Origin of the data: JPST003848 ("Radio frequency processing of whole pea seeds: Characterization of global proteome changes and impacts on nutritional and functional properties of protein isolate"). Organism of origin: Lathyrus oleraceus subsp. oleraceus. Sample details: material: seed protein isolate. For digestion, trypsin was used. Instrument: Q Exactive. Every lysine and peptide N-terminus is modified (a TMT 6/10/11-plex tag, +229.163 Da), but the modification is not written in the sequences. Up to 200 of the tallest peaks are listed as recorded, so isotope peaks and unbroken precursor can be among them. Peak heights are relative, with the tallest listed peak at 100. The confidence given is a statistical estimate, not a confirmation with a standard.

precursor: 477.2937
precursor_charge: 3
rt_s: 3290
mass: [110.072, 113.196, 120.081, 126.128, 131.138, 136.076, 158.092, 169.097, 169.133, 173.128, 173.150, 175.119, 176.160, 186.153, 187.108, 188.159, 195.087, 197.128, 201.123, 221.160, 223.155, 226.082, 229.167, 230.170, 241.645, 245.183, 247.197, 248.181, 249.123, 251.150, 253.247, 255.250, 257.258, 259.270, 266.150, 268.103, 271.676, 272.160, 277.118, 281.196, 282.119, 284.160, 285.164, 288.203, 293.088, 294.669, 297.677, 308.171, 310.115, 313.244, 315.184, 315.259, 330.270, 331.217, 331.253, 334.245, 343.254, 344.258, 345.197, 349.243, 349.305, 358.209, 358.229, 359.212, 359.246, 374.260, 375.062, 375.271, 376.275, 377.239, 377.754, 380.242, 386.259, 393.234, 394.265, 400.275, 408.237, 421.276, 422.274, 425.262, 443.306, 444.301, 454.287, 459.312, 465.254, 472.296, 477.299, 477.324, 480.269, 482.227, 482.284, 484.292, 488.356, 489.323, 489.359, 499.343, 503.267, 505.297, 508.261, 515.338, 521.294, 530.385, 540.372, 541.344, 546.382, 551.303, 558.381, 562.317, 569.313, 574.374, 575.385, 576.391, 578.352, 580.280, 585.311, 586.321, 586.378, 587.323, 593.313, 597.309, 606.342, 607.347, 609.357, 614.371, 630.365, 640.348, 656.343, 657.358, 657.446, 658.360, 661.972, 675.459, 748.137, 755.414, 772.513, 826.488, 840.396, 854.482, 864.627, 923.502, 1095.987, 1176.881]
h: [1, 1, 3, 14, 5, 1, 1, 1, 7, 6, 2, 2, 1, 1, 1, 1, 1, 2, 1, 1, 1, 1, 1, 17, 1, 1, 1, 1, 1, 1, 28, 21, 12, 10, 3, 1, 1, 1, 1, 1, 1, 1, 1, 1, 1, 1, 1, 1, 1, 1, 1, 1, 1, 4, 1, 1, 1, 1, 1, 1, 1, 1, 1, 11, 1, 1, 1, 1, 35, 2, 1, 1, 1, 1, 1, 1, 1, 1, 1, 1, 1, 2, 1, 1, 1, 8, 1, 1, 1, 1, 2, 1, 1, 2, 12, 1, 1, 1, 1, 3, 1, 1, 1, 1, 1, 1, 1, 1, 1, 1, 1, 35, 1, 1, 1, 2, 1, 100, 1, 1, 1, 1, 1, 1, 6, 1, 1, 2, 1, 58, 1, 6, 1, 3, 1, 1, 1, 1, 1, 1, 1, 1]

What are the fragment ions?
376.275	y1 +K
489.359	y2 +L
245.183	y2++
576.391	y3 +S
675.459	y4 +V
772.513	y5 +P
422.274	y6++ +A
359.212	b1 +E
472.296	b2 +L
587.323	b3 +D
658.360	b4 +A
755.414	b5 +P
854.482	b6 +V
359.246	y1-NH3
558.381	y3-H2O
657.446	y4-H2O
377.754	y5-H2O++
454.287	b2-H2O
569.313	b3-H2O
640.348	b4-H2O
923.502	b7-H2O
331.217	a1
444.301	a2
630.365	a4
826.488	a6
169.097	internal AP
169.133	internal PV-CO
173.128	internal SL-CO
187.108	internal VS
197.128	internal PV
201.123	internal SL
266.150	internal PVS-H2O
284.160	internal PVS
230.170	cleaved tag
126.128	tag reporter
131.138	tag reporter
285.164	internal PVS isotope

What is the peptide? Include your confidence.
ELDAPVSLK
Certainty: 0.99
Could also be: n/a

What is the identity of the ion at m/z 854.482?
Peak at m/z 854.482, assigned b6: the first 6 residues (ELDAPV), charge 1+.

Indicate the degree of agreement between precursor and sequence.
Using the theoretical m/z of 477.2937, one obtains an error of -0.1 ppm.

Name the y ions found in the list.
y1, y2, y3, y4, y5 and y6.